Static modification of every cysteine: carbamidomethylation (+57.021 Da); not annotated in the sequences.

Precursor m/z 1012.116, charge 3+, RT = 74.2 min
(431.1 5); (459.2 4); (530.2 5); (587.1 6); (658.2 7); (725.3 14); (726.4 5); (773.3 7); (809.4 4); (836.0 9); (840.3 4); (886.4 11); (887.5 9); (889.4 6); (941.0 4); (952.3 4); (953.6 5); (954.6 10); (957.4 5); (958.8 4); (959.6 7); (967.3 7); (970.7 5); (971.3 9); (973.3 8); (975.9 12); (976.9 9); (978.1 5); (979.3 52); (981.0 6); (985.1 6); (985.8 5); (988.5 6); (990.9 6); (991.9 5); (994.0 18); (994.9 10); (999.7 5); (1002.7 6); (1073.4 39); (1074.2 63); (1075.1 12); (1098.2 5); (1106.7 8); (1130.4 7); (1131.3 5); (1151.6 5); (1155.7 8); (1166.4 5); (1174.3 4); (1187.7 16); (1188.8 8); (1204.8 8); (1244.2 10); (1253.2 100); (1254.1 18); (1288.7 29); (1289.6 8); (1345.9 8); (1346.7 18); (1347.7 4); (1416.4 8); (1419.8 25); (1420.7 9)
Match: VPFDAPPVAEFTHGGSCVYYDGWYDGK - 0.90
Modifications: only the fixed ones; Formula: C141H188N32O42S; Calculated monoisotopic mass: 3033.3280 Da; Share of listed intensity explained: 41%; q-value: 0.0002; Observed mass: 3033.326 Da; Residues the ladder does not order: P7-V8, A9-V18, G22-D25, G26-K27
Ion assignments: {"1253.2": "y22(2+)", "979.3": "y26(3+)", "1288.7": "y23(2+)", "1419.8": "y25(2+)", "725.3": "y6", "1244.2": "y22-18(2+)", "836.0": "y22(3+)", "1416.4": "b25(2+)", "1155.7": "b21(2+)", "1345.9": "y24(2+)", "1204.8": "y21(2+)", "1106.7": "y19(2+)", "1166.4": "y9", "530.2": "b5", "726.4": "y6 13C", "840.3": "y7", "459.2": "b4"}

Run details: Peptides were generated by digestion with trypsin. Ions fragmented via CID. MS2 resolution: low (0.5 m/z tolerance).